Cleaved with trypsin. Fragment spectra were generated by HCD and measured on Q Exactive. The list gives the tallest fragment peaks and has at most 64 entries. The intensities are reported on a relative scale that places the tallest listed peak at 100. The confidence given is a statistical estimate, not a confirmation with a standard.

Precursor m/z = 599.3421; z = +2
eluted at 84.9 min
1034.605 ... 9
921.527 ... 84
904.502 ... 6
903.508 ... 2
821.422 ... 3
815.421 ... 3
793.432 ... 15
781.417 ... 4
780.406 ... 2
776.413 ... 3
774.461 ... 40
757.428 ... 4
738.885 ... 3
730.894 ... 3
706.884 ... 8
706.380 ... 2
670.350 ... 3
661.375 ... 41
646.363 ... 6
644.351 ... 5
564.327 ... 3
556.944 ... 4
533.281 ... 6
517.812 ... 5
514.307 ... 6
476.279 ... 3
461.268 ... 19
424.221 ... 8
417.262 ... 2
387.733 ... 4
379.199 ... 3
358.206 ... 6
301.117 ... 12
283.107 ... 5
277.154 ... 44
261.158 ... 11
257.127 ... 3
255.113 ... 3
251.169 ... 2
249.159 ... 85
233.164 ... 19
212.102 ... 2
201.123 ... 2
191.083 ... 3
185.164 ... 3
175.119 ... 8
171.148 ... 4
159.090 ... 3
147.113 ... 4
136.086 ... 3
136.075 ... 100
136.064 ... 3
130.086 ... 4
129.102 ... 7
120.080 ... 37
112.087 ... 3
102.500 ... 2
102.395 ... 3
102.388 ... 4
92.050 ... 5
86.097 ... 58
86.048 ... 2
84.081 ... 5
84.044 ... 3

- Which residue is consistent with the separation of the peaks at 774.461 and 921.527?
  The gap equals 147.066 and corresponds to phenylalanine (F), which has a residue mass of 147.068.

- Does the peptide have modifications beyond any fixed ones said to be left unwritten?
  Nope.

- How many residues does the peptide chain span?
  Its length is 9 residues.

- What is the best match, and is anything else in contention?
  YLFLFRPNK, 0.99

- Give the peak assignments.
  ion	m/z
K-NH3 immonium	84.081
L/I immonium	86.097
R-NH3 immonium	112.087
F immonium	120.080
y(1)-H2O	129.102
y(1)-NH3	130.086
Y immonium	136.075
y(1)	147.113
PN internal	212.102
a(2)	249.159
y(2)	261.158
b(2)	277.154
y(3)	358.206
y(6)^2	387.733
LFR internal	417.262
b(3)	424.221
y(7)^2	461.268
y(4)	514.307
y(8)^2	517.812
FLFR internal	564.327
y(5)-NH3	644.351
y(5)	661.375
y(6)-NH3	757.428
y(6)	774.461
y(7)-NH3	904.502
y(7)	921.527
y(8)	1034.605

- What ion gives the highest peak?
  Peak at m/z 136.075, assigned Y immonium: the immonium ion of tyrosine.

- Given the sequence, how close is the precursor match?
  Using the theoretical m/z of 599.3426, one obtains an error of -0.8 ppm.

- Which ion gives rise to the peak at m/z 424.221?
  The identity of the m/z 424.221 peak is b(3): the first 3 residues (YLF), charge 1+.

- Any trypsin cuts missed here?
  There are none.